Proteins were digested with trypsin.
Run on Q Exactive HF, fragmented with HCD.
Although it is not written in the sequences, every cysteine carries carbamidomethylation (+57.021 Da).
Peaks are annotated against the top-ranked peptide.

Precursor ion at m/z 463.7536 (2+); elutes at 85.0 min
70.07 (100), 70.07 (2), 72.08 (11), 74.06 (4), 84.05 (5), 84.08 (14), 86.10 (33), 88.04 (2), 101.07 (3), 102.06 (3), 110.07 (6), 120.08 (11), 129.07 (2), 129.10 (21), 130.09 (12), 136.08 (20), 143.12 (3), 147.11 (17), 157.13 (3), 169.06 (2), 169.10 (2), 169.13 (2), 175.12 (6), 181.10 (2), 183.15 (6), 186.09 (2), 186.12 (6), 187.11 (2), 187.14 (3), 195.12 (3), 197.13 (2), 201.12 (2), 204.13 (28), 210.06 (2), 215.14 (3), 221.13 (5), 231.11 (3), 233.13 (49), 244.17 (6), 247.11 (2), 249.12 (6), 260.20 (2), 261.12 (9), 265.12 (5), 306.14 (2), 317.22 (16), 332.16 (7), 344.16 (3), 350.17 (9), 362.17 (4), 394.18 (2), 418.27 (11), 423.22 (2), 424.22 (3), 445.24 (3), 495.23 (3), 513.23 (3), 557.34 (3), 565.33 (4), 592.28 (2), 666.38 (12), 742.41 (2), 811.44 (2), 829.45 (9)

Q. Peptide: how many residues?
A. 8 residues long.

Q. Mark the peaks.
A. [(147.11, "y1+"), (204.13, "y2+"), (317.22, "y3+"), (418.27, "y4+"), (565.33, "y5+"), (666.38, "y6+"), (829.45, "y7+"), (261.12, "b2+"), (362.17, "b3+"), (129.10, "y1-H2O+"), (130.09, "y1-NH3+"), (186.12, "y2-H2O+"), (187.11, "y2-NH3+"), (201.12, "y4-NH3++"), (811.44, "y7-H2O+"), (344.16, "b3-H2O+"), (592.28, "b5-H2O+"), (233.13, "a2+"), (187.14, "internal TL-CO"), (197.13, "internal TL-H2O"), (215.14, "internal TL"), (221.13, "internal TF-CO"), (231.11, "internal TF-H2O"), (247.11, "internal YT-H2O"), (249.12, "internal TF"), (265.12, "internal YT"), (332.16, "internal TFT-H2O"), (350.17, "internal TFT"), (513.23, "internal YTFT"), (70.07, "immonium P"), (74.06, "immonium T"), (84.08, "immonium K-NH3"), (86.10, "immonium L/I"), (120.08, "immonium F"), (136.08, "immonium Y")]

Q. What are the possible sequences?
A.
  PYTFTLGK (secure, 99%)

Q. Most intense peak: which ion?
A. The peak at m/z 70.07 is immonium P: the immonium ion of proline.

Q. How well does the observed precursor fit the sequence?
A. +1.9 ppm, based on a calculated m/z of 463.7527.

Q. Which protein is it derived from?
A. peptidylprolyl isomerase (fkb-5, Q95Q60, Caenorhabditis elegans), residues 111 to 118 (other genes whose proteins hold it: 1).